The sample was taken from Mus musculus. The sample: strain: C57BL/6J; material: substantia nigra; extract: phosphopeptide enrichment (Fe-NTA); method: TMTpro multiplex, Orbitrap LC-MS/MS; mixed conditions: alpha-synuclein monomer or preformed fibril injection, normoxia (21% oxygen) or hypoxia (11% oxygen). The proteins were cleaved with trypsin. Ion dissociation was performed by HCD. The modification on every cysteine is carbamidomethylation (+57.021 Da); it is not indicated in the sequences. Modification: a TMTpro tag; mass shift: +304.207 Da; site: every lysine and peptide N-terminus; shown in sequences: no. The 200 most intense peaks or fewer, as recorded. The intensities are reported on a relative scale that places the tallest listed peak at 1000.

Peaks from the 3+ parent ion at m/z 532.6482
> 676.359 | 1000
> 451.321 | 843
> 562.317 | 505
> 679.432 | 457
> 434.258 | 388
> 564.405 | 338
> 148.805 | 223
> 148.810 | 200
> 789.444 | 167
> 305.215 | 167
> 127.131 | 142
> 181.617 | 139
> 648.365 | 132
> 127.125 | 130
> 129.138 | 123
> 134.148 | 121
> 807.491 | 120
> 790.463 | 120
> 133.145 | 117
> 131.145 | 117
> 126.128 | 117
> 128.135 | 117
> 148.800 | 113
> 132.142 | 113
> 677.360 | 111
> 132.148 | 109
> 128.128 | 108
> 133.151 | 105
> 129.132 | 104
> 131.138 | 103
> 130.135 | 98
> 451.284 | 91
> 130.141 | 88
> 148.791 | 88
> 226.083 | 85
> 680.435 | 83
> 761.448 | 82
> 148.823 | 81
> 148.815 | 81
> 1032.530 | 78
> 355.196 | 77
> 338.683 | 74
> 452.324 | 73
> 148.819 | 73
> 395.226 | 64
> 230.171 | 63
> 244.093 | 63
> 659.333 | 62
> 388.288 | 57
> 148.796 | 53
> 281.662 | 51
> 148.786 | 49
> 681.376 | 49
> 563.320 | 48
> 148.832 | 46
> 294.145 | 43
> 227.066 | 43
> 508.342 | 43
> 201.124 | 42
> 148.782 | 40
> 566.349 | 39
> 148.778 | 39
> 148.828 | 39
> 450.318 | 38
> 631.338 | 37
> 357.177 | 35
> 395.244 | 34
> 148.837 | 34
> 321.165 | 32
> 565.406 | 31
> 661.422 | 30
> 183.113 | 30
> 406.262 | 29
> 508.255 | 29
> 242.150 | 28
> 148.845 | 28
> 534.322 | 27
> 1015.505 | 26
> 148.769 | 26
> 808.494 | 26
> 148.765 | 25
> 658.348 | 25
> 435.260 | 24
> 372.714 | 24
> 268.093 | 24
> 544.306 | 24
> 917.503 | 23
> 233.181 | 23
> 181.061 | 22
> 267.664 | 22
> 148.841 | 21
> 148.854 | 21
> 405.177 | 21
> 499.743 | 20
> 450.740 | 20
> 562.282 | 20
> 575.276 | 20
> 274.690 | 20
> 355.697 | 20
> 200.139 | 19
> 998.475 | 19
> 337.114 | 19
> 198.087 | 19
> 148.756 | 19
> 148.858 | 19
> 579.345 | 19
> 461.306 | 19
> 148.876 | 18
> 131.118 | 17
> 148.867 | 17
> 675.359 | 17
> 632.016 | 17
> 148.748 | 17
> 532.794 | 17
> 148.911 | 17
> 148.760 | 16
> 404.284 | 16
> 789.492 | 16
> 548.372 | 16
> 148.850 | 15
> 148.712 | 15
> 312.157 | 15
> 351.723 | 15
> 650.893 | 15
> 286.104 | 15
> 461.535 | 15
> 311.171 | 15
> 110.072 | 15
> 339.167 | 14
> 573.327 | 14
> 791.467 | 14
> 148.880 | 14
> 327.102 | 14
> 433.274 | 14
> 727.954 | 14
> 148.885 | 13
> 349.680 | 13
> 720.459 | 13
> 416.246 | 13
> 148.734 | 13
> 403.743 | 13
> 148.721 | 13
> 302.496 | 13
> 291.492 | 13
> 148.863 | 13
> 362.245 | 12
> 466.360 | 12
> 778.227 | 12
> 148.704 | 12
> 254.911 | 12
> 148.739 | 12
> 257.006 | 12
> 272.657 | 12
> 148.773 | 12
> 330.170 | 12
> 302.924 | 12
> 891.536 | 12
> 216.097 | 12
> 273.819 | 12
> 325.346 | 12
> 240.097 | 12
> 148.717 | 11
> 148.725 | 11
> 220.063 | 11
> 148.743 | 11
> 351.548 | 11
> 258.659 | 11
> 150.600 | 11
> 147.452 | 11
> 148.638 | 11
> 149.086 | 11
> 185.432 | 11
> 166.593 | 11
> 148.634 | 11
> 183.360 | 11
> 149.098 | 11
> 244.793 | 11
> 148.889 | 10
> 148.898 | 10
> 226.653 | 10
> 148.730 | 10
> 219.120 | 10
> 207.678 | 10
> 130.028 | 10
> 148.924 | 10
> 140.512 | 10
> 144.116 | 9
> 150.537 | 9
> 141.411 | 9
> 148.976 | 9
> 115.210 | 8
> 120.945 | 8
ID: EQNLQDIK
ID confidence: 99%
Modified residues: only the fixed ones
Chemical formula: C57[13C]14H120N14[15N]4O22
Explained intensity: 65%
Protein match: Alpha-adducin (Add1, Q9QYC0)
Protein positions: 508-515
Order not fixed by the main ion series: none
Annotation: 126.128 (reporter ion) | 127.125 (reporter ion) | 127.131 (reporter ion) | 128.128 (reporter ion) | 128.135 (reporter ion) | 129.132 (reporter ion) | 129.138 (reporter ion) | 130.135 (reporter ion) | 130.141 (reporter ion) | 131.138 (reporter ion) | 131.145 (reporter ion) | 132.142 (reporter ion) | 132.148 (reporter ion) | 133.145 (reporter ion) | 133.151 (reporter ion) | 134.148 (reporter ion) | 216.097 (internal QD-CO) | 242.150 (internal LQ) | 244.093 (internal QD) | 305.215 (whole tag) | 357.177 (internal LQD) | 395.244 (y4-H2O++) | 406.262 (a1) | 434.258 (b1) | 435.260 (b1 M+1) | 451.321 (y1) | 452.324 (y1 M+1) | 534.322 (a2) | 544.306 (b2-H2O) | 562.317 (b2) | 563.320 (b2 M+1) | 564.405 (y2) | 565.406 (y2 M+1) | 573.327 (y7-NH3++) | 648.365 (a3) | 658.348 (b3-H2O) | 659.333 (b3-NH3) | 661.422 (y3-H2O) | 676.359 (b3) | 677.360 (b3 M+1) | 679.432 (y3) | 680.435 (y3 M+1) | 761.448 (a4) | 789.444 (b4) | 790.463 (y4-NH3) | 791.467 (y4-NH3 M+1) | 807.491 (y4) | 808.494 (y4 M+1) | 917.503 (b5) | 1015.505 (b6-NH3) | 1032.530 (b6)